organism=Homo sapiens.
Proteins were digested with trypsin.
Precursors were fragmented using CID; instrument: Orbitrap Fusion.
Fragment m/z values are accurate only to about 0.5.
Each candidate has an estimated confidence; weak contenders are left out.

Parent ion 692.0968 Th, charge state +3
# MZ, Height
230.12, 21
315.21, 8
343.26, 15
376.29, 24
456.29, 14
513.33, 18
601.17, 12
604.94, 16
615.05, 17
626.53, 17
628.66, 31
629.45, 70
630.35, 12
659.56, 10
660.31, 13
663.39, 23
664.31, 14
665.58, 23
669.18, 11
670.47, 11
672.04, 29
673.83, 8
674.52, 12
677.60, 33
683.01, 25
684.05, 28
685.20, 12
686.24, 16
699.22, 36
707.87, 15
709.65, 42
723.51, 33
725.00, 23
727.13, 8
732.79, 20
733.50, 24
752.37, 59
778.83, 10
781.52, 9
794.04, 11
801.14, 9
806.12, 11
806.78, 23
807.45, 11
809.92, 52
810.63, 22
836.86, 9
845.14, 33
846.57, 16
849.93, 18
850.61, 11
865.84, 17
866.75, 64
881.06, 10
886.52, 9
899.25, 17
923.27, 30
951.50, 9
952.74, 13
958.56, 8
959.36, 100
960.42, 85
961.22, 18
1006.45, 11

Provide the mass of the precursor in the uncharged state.
Neutral mass = 3 × (m/z − 1.00728) = 2073.269 Da.

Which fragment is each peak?
376.29: y1 +K[TMT6plex]
629.45: y4 +PGV
615.05: y9^2+
725.00: y11^2+ +GY
781.52: y12^2+ +L
809.92: y13^2+ +G
866.75: y14^2+ +I
343.26: b1 +[TMT6plex]-L
456.29: b2 +I
513.33: b3 +G
626.53: b4 +L
846.57: b6 +GY
723.51: b11^2+
849.93: b14^2+ +PGV
315.21: a1 or y4^2+
686.24: p-18^3+
630.35: y4 isotope

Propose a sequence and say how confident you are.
{"[TMT6plex]-LIGLGYTQTLRPGVK[TMT6plex]": "99%"}